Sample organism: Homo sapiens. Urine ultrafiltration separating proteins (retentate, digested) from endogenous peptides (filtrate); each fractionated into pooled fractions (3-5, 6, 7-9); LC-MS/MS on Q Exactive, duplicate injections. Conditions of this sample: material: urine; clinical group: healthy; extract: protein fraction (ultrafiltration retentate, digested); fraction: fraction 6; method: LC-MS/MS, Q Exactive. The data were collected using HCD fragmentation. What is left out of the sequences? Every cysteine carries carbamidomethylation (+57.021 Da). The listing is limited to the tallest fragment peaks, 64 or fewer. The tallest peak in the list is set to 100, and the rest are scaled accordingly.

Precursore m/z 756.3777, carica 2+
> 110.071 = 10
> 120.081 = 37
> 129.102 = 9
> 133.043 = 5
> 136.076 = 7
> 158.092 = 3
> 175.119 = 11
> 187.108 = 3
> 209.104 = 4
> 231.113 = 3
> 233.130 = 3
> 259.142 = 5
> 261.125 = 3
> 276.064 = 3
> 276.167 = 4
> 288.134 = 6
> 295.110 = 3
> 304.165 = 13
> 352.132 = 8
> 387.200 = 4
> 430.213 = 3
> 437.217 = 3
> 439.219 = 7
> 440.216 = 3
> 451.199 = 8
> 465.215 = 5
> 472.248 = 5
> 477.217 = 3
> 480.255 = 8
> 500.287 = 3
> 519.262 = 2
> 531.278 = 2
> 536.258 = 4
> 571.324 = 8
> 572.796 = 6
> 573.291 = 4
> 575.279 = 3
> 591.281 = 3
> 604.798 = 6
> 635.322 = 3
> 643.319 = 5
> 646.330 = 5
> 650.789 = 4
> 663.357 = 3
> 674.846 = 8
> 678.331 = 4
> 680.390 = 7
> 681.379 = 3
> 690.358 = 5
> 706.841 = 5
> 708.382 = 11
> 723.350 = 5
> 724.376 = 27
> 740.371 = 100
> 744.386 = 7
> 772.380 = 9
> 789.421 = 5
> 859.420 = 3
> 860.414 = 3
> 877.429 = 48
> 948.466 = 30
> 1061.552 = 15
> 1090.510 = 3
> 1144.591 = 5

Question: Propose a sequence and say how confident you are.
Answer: VGFM(ox)LAHPYGFTR (confident, 99%)

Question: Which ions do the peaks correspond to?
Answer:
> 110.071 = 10 [immonium H]
> 120.081 = 37 [immonium F]
> 129.102 = 9 [a2]
> 133.043 = 5 [?]
> 136.076 = 7 [immonium Y]
> 158.092 = 3 [y1-NH3]
> 175.119 = 11 [y1]
> 187.108 = 3 [?]
> 209.104 = 4 [internal-AH]
> 231.113 = 3 [?]
> 233.130 = 3 [internal-M(ox)L-CO]
> 259.142 = 5 [y2-NH3]
> 261.125 = 3 [internal-M(ox)L]
> 276.064 = 3 [?]
> 276.167 = 4 [y2]
> 288.134 = 6 [?]
> 295.110 = 3 [internal-FM(ox)]
> 304.165 = 13 [b3]
> 352.132 = 8 [internal-GFM(ox)]
> 387.200 = 4 [b4-CH4SO]
> 430.213 = 3 [y7-H2O++]
> 437.217 = 3 [?]
> 439.219 = 7 [y7++]
> 440.216 = 3 [?]
> 451.199 = 8 [b4]
> 465.215 = 5 [internal-GFM(ox)L]
> 472.248 = 5 [?]
> 477.217 = 3 [?]
> 480.255 = 8 [y4]
> 500.287 = 3 [b5-CH4SO]
> 519.262 = 2 [?]
> 531.278 = 2 [y9++]
> 536.258 = 4 [b10-H2O++]
> 571.324 = 8 [b6-CH4SO]
> 572.796 = 6 [y10-CH4SO++]
> 573.291 = 4 [?]
> 575.279 = 3 [?]
> 591.281 = 3 [?]
> 604.798 = 6 [y10++]
> 635.322 = 3 [b6]
> 643.319 = 5 [y5]
> 646.330 = 5 [y11-CH4SO++]
> 650.789 = 4 [?]
> 663.357 = 3 [?]
> 674.846 = 8 [y12-CH4SO++]
> 678.331 = 4 [y11++]
> 680.390 = 7 [?]
> 681.379 = 3 [?]
> 690.358 = 5 [?]
> 706.841 = 5 [y12++]
> 708.382 = 11 [b7-CH4SO]
> 723.350 = 5 [y6-NH3]
> 724.376 = 27 [p-CH4SO++]
> 740.371 = 100 [y6]
> 744.386 = 7 [a7]
> 772.380 = 9 [b7]
> 789.421 = 5 [?]
> 859.420 = 3 [y7-H2O]
> 860.414 = 3 [?]
> 877.429 = 48 [y7]
> 948.466 = 30 [y8]
> 1061.552 = 15 [y9]
> 1090.510 = 3 [?]
> 1144.591 = 5 [y10-CH4SO]

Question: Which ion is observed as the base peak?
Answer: m/z 740.371 is y6: the last 6 residues (PYGFTR), charge 1+.